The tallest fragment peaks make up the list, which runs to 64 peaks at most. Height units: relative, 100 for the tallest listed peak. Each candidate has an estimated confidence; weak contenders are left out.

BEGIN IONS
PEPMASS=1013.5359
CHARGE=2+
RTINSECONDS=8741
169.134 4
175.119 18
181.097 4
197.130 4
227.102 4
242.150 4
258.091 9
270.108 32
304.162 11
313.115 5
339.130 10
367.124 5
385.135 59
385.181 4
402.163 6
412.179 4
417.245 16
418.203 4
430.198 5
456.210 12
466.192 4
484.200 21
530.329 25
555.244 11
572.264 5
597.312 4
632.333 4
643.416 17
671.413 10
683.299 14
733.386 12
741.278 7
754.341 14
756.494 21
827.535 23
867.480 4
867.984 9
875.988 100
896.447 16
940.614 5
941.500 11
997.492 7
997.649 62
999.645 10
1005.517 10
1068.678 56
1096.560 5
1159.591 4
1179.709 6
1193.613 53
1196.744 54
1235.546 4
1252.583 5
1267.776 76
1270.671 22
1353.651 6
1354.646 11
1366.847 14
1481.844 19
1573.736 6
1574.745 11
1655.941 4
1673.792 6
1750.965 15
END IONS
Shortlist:
1. GSMPGDDVAQAGLALLLLER	high, 99%
Mods: none; Elemental formula: C87H148N24O29S; Intensity explained: 69%; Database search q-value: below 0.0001; Measured neutral mass: 2025.057 Da; Stretches of unproven order: G1-S2, P4-D6
Explained peaks:
175.12 y1
242.15 int(AGL)
258.09 b3-H2O
270.11 int(PGD)
304.16 y2
385.14 int(PGDD)
417.25 y3
484.20 int(PGDDV)
530.33 y4
555.24 int(PGDDVA)
643.42 y5
741.28 b8-H2O
756.49 y6
827.54 y7
867.48 y17-NH3 2+
867.98 y17-NH3 2+ isotope
875.99 y17 2+
940.61 y8
941.50 y18 2+
997.65 y9
1068.68 y10
1179.71 y11-NH3
1196.74 y11
1252.58 b14-H2O
1267.78 y12
1366.85 y13
1481.84 y14
1750.97 y17

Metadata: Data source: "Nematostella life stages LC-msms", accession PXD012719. Species: Nematostella vectensis. Digestion protease: trypsin. The spectra come from Q Exactive, and fragmentation was by HCD.